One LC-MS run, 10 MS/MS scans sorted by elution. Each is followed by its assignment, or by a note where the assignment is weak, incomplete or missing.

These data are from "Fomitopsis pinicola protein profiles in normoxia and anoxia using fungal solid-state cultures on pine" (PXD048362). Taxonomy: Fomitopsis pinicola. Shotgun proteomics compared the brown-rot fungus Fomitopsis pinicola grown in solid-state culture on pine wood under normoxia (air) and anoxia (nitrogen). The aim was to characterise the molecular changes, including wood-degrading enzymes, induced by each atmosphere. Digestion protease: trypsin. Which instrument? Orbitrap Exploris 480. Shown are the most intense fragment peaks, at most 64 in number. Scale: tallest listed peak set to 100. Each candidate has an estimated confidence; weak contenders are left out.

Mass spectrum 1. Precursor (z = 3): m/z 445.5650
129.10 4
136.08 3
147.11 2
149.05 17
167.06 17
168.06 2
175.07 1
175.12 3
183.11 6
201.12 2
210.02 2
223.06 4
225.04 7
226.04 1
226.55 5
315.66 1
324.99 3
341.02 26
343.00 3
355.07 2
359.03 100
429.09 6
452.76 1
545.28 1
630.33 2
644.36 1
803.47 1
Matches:
1. EVDSTGTLKAGEK (confidence 90%)
Theoretical neutral mass: 1333.6725 Da
Mass error: +0.5 ppm
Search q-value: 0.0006
Source protein: phenylalanine--tRNA ligase (FOMPIDRAFT_1026494, S8DIW0)
Protein positions: 149-161
Assigned peaks: 129.10 [y1-H2O] | 147.11 [y1] | 201.12 [a2] | 452.76 [y9^2] | 545.28 [y11-NH3^2] | 803.47 [y8]

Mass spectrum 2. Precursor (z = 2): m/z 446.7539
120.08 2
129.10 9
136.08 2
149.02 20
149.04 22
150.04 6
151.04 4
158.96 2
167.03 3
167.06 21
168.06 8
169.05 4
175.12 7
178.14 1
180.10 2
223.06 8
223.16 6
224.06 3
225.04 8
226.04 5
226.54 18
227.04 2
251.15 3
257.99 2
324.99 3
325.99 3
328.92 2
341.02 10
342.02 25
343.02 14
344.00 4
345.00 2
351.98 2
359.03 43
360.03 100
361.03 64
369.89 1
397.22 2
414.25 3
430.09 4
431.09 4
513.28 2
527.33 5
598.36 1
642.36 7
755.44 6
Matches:
1. HLDLPAAR (confidence 90%)
Theoretical neutral mass: 891.4926 Da
Mass error: +0.7 ppm
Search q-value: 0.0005
Assigned peaks: 175.12 [y1] | 223.16 [a2] | 251.15 [b2] | 397.22 [y4-NH3] | 414.25 [y4] | 527.33 [y5] | 642.36 [y6] | 755.44 [y7]

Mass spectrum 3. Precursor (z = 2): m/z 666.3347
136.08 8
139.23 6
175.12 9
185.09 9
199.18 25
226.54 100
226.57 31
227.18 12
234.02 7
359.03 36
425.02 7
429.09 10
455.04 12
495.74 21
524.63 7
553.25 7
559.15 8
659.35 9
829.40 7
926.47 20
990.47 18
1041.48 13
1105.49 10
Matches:
1. IIDPSM(+15.99)AQGVER (confidence 90%)
Theoretical neutral mass: 1330.6551 Da
Mass error: -0.2 ppm
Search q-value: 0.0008
Assigned peaks: 175.12 [y1] | 199.18 [a2] | 227.18 [b2] | 495.74 [y9^2] | 553.25 [y10^2] | 659.35 [y6] | 926.47 [y9-CH4SO] | 990.47 [y9] | 1105.49 [y10]

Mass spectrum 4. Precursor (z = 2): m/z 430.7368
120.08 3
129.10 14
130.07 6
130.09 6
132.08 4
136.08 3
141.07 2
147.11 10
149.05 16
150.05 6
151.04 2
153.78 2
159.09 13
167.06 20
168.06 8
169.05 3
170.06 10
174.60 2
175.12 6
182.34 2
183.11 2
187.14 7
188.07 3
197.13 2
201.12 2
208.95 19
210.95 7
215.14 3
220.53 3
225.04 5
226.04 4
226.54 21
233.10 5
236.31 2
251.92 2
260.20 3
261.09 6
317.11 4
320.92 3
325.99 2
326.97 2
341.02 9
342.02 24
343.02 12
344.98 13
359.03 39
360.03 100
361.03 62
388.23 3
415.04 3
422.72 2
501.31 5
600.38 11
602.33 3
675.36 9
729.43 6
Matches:
1. MEVINVR (confidence 90%)
Theoretical neutral mass: 859.4586 Da
Mass error: +0.6 ppm
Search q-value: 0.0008
Assigned peaks: 175.12 [y1] | 233.10 [a2] | 261.09 [b2] | 388.23 [y3] | 501.31 [y4] | 600.38 [y5] | 729.43 [y6]

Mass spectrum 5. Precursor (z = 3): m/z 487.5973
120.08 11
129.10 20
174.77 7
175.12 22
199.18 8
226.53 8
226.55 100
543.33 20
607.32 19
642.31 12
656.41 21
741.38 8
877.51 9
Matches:
1. KSPDDVVITM(+15.99)AIR (confidence 90%)
Theoretical neutral mass: 1459.7705 Da
Mass error: -0.3 ppm
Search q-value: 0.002
Source protein: 3-ketoacyl-CoA thiolase (FOMPIDRAFT_1059682, S8FTH8)
Protein positions: 26-38
Assigned peaks: 175.12 [y1] | 543.33 [y5-CH4SO] | 607.32 [y5] | 642.31 [b6] | 656.41 [y6-CH4SO] | 741.38 [b7]

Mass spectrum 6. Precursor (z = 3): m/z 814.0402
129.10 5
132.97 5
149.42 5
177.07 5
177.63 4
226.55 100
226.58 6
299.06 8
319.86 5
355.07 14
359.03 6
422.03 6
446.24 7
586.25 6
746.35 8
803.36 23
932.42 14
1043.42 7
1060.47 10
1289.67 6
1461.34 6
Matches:
1. EKTVFMLGSDGSQQEGNDAEAAR (confidence 60%)
2. another sequence or form (confidence 40%)
Assigned peaks: 446.24 [y4] | 586.25 [y11-NH3^2] | 746.35 [y7] | 803.36 [y8] | 932.42 [y9] | 1043.42 [y10-NH3] | 1060.47 [y10]

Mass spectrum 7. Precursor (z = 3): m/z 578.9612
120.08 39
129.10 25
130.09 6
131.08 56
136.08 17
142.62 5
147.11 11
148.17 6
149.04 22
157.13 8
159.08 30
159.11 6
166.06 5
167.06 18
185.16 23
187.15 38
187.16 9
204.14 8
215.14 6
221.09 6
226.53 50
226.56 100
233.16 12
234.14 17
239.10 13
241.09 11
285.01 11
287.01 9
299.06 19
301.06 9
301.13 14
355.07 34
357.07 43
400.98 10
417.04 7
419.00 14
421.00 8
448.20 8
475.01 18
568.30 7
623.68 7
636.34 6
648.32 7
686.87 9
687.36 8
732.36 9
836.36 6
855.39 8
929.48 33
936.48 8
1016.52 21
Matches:
1. SAIFYHSPDQLEISK (confidence 90%)
Theoretical neutral mass: 1733.8625 Da
Mass error: -0.4 ppm
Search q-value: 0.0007
Source protein: peptide-methionine (S)-S-oxide reductase (FOMPIDRAFT_1023978, S8FNS7)
Protein positions: 108-122
Assigned peaks: 120.08 [imm(F)] | 129.10 [y1-H2O] | 130.09 [y1-NH3] | 131.08 [a2] | 136.08 [imm(Y)] | 147.11 [y1] | 159.08 [b2] | 234.14 [y2] | 448.20 [int. FYH] | 732.36 [y12^2] | 929.48 [y8] | 1016.52 [y9]

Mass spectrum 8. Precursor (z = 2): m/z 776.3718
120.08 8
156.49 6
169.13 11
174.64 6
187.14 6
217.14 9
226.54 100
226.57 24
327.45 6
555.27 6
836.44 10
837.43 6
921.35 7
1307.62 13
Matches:
1. LMGGGDGQGGLFTWR (confidence 30%)
2. LMGGGDGQGGIFTWR (confidence 30%)
3. another sequence or form (confidence 40%)
Assigned peaks, assuming the first: 120.08 [imm(F)] | 217.14 [a2] | 836.44 [y7] | 1307.62 [y13]

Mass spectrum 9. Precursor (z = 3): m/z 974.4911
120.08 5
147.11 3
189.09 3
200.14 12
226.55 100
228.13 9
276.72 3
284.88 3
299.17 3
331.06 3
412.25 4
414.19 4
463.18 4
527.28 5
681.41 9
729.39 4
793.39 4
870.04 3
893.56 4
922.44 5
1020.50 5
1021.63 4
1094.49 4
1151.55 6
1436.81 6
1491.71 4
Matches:
1. NIADLIGADPKDIVFTSGATESNNM(+15.99)AIK (confidence 90%)
Theoretical neutral mass: 2920.4488 Da
Mass error: +0.9 ppm
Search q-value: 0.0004
Assigned peaks: 120.08 [imm(F)] | 147.11 [y1] | 200.14 [a2] | 228.13 [b2] | 299.17 [b3] | 414.19 [b4] | 527.28 [b5] | 729.39 [y7-CH4SO] | 793.39 [y7] | 922.44 [y8] | 1151.55 [y11]

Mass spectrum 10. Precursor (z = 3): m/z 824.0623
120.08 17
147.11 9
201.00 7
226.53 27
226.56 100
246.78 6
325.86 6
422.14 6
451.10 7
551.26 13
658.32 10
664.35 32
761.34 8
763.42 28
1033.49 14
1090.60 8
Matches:
1. HIDNALVVNAGDAM(+15.99)DFLSGGFYK (confidence 90%)
Theoretical neutral mass: 2469.1635 Da
Mass error: +0.7 ppm
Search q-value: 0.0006
Assigned peaks: 120.08 [imm(F)] | 147.11 [y1] | 551.26 [b5] | 658.32 [y6] | 664.35 [b6] | 763.42 [b7] | 1033.49 [y9]